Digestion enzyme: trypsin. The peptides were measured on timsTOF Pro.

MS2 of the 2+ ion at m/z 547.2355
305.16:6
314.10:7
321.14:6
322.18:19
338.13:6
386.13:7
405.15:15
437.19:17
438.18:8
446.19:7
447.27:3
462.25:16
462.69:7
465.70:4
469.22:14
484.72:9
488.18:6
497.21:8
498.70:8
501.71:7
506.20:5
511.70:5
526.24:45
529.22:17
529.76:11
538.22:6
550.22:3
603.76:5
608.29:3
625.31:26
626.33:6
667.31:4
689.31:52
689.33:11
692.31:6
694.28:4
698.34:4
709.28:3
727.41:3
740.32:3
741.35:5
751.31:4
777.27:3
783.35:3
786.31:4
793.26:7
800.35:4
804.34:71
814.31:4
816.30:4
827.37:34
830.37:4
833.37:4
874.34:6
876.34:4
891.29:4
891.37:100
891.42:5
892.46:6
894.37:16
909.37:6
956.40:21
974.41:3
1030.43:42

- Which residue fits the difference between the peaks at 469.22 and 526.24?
  gap=57.02; residue=glycine (G); residue mass=57.02

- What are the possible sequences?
  - TTSDYGM[Oxidation]FR (0.99)

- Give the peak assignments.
  305.16 = y2-17, 437.19 = y7-18^2, 446.19 = y7^2, 462.25 = y4-64, 469.22 = y3, 526.24 = y4, 538.22 = precursor-18^2, 550.22 = b5-18, 625.31 = y5-64, 689.31 = y5, 804.34 = y6, 827.37 = y7-64, 874.34 = y7-17, 891.37 = y7, 974.41 = y8-18

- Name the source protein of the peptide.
  TonB-dependent receptor (BKM63_07250, A0A1J7BVF0), residues 258 to 266; number of other genes with the same peptide: 1.

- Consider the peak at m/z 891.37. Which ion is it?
  The ion y7 accounts for m/z 891.37: the last 7 residues (SDYGMFR), charge 1+.